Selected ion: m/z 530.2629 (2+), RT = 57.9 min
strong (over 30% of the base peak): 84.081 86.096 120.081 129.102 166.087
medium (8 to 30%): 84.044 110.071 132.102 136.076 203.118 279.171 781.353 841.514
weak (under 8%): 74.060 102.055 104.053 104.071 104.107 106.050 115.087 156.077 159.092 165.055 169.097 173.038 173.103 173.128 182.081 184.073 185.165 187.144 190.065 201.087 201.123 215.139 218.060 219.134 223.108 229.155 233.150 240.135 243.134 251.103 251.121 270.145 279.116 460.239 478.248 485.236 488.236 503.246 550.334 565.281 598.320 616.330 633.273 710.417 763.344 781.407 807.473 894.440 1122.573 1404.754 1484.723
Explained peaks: y1 at 166.09, y2 at 279.17, y7 at 781.41, b2 at 279.12, b4 at 478.25, b5 at 565.28, b7 at 781.35, b8 at 894.44, b4-H2O at 460.24, b7-H2O at 763.34, a2 at 251.12, int. EL-CO at 215.14, int. EL at 243.13, immonium E-H2O at 84.04, immonium K-NH3 at 84.08, immonium L/I at 86.10, immonium E at 102.06, immonium M at 104.05, immonium F at 120.08
Ranked matches: {"FMKASSELF": "99%"}
Modifications: none
Elemental formula: C49H74N10O14S
Monoisotopic mass: 1058.5107 Da
Precursor error: +0.5 ppm
Explained intensity: 58%
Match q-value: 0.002
Protein: Hydroxymethylglutaryl-CoA synthase, cytoplasmic (HMGCS1, Q01581)
Organism: Homo sapiens

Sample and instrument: The study's record names Homo sapiens and Human immunodeficiency virus 1. The study examines how HLA-C*12:02-restricted CD8+ T cells select an HIV-1 Pol escape mutant (PolV472A) and how KIR2DL2+ NK cells recognise cells infected with it. HLA class I immunopeptidomes were profiled from CD4.221-C*12:02 cells infected with wild-type NL4-3 or the PolV472A mutant virus, each sample split into odd and even HPLC fraction pools. Experimental condition: strain: CD4.221-C*12:02; material: B lymphoblastoid cells; treatment: HIV-1 NL4-3 PolV472A infection; genotype: virus Pol V472A mutant; time: 3 days post infection; extract: HLA class I peptides (W6/32 immunoprecipitation); fraction: even fraction pool. The workflow contained no protease digestion step. What were the spectra measured on? Q Exactive HF.